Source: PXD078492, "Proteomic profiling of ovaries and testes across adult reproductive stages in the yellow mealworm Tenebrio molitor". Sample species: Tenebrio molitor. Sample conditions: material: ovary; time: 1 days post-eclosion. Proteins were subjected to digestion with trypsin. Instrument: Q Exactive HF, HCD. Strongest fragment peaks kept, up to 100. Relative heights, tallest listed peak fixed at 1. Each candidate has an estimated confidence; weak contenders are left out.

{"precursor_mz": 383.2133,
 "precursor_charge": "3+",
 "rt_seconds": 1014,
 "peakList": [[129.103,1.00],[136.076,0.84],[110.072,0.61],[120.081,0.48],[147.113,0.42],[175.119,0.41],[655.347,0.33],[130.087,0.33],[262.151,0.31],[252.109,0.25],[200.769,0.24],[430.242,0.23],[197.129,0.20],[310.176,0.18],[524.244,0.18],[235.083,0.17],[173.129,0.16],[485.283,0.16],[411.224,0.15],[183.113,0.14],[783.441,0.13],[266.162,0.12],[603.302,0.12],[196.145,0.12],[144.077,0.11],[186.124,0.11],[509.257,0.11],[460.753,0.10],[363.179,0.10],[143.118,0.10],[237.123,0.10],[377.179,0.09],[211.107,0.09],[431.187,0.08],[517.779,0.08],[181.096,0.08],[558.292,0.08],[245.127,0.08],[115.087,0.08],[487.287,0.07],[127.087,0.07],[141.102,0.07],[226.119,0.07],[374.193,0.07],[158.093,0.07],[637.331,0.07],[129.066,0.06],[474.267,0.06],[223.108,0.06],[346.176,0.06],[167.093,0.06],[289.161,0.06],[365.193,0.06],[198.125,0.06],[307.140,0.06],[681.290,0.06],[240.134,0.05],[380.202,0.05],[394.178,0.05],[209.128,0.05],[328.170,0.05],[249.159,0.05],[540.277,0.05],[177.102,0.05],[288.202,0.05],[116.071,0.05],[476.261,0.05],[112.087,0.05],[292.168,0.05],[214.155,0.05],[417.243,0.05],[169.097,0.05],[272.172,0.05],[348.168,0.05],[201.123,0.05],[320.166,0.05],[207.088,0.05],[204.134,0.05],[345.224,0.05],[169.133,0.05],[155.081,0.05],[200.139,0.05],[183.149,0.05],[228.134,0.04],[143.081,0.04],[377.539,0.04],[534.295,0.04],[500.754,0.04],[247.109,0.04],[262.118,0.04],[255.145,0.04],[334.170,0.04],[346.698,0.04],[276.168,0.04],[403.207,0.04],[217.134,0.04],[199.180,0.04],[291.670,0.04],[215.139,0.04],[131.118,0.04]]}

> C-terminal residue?
K, lysine.

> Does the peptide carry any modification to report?
No.

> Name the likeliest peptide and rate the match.
LNHKPFTYK
Match confidence: 99%
Not ruled out: none found

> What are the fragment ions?
immonium H at 110.072 | immonium F at 120.081 | y(1)-H2O at 129.103 | y(1)-NH3 at 130.087 | immonium Y at 136.076 | y(1) at 147.113 | a(2) at 200.139 | b(2)-NH3 at 211.107 | b(2) at 228.134 | y(2)-H2O at 292.168 | y(2) at 310.176 | internal PFT at 346.176 | b(3)-NH3 at 348.168 | b(3) at 365.193 | prec-NH3+++ at 377.539 | internal NHK at 380.202 | y(3) at 411.224 | y(7)++ at 460.753 | b(4)-NH3 at 476.261 | y(8)-NH3++ at 509.257 | y(8)++ at 517.779 | y(4)-H2O at 540.277 | y(4) at 558.292 | y(5)-H2O at 637.331 | y(5) at 655.347 | y(6) at 783.441

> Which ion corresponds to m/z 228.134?
That peak, m/z 228.134, is b(2): the first 2 residues (LN), charge 1+.

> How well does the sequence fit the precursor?
Calculated m/z: 383.2135; error: -0.4 ppm.

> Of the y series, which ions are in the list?
y1, y2, y3, y4, y5, y6, y7 and y8.

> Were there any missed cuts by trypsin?
Missed sites: 0.